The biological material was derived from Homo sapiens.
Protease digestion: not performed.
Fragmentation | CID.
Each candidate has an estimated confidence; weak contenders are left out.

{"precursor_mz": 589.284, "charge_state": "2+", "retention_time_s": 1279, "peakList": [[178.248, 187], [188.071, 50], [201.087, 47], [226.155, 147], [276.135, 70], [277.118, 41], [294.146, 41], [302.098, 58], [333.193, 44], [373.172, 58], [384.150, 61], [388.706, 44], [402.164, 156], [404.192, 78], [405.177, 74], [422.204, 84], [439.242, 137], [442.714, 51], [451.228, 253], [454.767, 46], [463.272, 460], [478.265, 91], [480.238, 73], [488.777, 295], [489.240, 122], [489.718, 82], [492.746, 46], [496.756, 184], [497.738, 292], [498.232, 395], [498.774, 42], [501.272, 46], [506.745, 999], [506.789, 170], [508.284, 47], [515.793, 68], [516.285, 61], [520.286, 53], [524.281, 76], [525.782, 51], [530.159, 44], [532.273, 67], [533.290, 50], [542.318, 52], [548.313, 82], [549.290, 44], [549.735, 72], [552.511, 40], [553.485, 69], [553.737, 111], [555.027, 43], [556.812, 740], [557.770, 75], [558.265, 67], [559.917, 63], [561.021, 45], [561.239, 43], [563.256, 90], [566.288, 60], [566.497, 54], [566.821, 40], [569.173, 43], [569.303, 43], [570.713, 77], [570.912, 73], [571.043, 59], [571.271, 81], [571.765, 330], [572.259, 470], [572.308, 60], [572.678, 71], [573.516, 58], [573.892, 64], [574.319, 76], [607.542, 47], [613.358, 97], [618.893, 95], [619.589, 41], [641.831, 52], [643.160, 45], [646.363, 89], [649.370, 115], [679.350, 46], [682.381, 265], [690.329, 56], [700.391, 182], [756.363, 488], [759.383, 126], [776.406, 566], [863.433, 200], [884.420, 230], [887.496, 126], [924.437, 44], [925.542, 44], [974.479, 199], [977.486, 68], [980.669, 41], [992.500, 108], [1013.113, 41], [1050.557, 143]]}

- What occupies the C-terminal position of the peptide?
  F, that is, phenylalanine.

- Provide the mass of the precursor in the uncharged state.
  Multiplying (m/z − 1.00728) by 2 gives a neutral mass of 1176.553 Da.

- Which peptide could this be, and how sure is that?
  AENSPTRQQF
Confidence: high, 99%

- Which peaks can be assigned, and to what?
  m/z 201.087: b2
m/z 276.135: y2-H2O
m/z 277.118: y2-NH3
m/z 294.146: y2
m/z 384.150: b4-H2O
m/z 388.706: y6++
m/z 402.164: b4
m/z 404.192: y3-H2O
m/z 405.177: y3-NH3
m/z 422.204: y3
m/z 442.714: b8++
m/z 480.238: y8-H2O++
m/z 489.240: y8++
m/z 497.738: b9-H2O++
m/z 498.232: b9-NH3++
m/z 506.745: b9++
m/z 679.350: y5
m/z 756.363: b7
m/z 759.383: y6-NH3
m/z 776.406: y6
m/z 863.433: y7
m/z 884.420: b8
m/z 977.486: y8
Further peaks fit a co-eluting peptide: KRWAASPKSF, charge 2, m/z 589.33; its peaks: y4 478.265, b4 542.318, b5 613.358, b6 700.391, b8 925.542